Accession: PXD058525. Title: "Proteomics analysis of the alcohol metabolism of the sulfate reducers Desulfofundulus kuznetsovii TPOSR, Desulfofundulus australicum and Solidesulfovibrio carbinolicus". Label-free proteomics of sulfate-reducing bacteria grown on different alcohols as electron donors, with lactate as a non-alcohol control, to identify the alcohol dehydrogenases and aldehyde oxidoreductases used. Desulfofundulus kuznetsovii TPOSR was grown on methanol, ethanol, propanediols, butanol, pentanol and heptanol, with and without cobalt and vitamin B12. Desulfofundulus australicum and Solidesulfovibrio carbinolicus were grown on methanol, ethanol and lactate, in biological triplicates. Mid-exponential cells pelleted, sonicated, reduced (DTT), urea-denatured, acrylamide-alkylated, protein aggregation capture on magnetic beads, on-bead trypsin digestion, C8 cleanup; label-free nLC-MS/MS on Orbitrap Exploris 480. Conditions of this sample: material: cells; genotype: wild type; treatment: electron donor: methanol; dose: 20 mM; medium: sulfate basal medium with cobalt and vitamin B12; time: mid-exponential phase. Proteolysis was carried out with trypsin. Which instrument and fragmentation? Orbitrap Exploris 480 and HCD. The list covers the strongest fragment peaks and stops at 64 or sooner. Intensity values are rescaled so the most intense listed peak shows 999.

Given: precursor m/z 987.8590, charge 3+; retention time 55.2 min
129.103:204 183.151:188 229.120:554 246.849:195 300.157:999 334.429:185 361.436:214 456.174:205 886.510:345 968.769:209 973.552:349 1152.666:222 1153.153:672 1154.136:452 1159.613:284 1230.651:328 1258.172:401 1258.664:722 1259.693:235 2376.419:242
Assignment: DLAFPLPEDAHELALVAADSPMGLSIIR
ID confidence: 90%
Theoretical neutral mass: 2960.5317 Da; Matched intensity: 55%; Bonds covered: 7 of 27; Source protein: Threonine--tRNA ligase (thrS, A0A4P6HMY1); Residues: 45-72; Precursor neutral mass: 2960.555 Da; Residues whose order the peaks leave open: D1-L2, P5-V16, A18-D19, P21-R28
What each peak is:
129.103 204 unassigned
183.151 188 unassigned
229.120 554 b2
246.849 195 unassigned
300.157 999 b3
334.429 185 unassigned
361.436 214 unassigned
456.174 205 unassigned
886.510 345 y8
968.769 209 unassigned
973.552 349 y9
1152.666 222 unassigned
1153.153 672 unassigned
1154.136 452 unassigned
1159.613 284 y11
1230.651 328 y12
1258.172 401 y24 2+
1258.664 722 y24 2+ isotope
1259.693 235 unassigned
2376.419 242 unassigned